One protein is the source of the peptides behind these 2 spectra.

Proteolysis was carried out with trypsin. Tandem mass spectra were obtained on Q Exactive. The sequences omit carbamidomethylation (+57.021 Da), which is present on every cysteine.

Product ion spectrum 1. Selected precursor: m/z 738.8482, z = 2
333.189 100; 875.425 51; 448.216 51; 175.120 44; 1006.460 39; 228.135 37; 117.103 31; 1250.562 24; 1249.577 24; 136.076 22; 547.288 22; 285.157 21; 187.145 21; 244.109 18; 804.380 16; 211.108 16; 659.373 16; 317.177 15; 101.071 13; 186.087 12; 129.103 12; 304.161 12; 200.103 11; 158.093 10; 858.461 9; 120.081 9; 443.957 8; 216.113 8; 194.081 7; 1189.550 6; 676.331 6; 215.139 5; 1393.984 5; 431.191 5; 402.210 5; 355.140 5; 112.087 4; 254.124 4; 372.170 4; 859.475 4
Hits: {"VQGWMAQEVDGTR": "99%"}
Annotated peaks: 175.120 is y1, 333.189 is y3, 448.216 is y4, 547.288 is y5, 676.331 is y6, 804.380 is y7, 875.425 is y8, 1006.460 is y9, 1249.577 is y11, 228.135 is b2, 285.157 is b3, 158.093 is y1-NH3, 431.191 is y4-NH3, 211.108 is b2-NH3, 186.087 is internal QG, 200.103 is internal AQ, 216.113 is internal GW-CO, 244.109 is internal GW, 372.170 is internal QGW, 101.071 is Imm-Q, 112.087 is Imm-R-NH3

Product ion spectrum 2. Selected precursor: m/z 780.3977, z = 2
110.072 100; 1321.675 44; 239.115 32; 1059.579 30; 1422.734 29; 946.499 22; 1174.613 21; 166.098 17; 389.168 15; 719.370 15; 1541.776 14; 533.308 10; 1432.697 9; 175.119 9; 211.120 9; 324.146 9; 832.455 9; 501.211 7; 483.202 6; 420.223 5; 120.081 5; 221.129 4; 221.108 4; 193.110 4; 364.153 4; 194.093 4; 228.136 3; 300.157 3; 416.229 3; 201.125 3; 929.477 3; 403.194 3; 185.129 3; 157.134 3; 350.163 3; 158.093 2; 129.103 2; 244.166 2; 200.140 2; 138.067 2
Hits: {"HTFDINLGEIGTSR": "99%"}
Annotated peaks: 175.119 is y1, 420.223 is y4, 533.308 is y5, 719.370 is y7, 832.455 is y8, 946.499 is y9, 1059.579 is y10, 1174.613 is y11, 1321.675 is y12, 1422.734 is y13, 239.115 is b2, 501.211 is b4, 158.093 is y1-NH3, 403.194 is y4-NH3, 929.477 is y9-NH3, 221.108 is b2-H2O, 483.202 is b4-H2O, 211.120 is a2, 200.140 is internal IN-CO, 228.136 is internal IN, 300.157 is internal LGE, 364.153 is internal TFD, 110.072 is Imm-H, 120.081 is Imm-F

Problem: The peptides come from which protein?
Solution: Flagellar hook protein FlgE (HMPREF9195_01563, A0AA87NRA0, Treponema medium).

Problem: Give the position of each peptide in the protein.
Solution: VQGWMAQEVDGTR (135-147), HTFDINLGEIGTSR (310-323).

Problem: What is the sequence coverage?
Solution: covered=27; length=463 residues; coverage=6%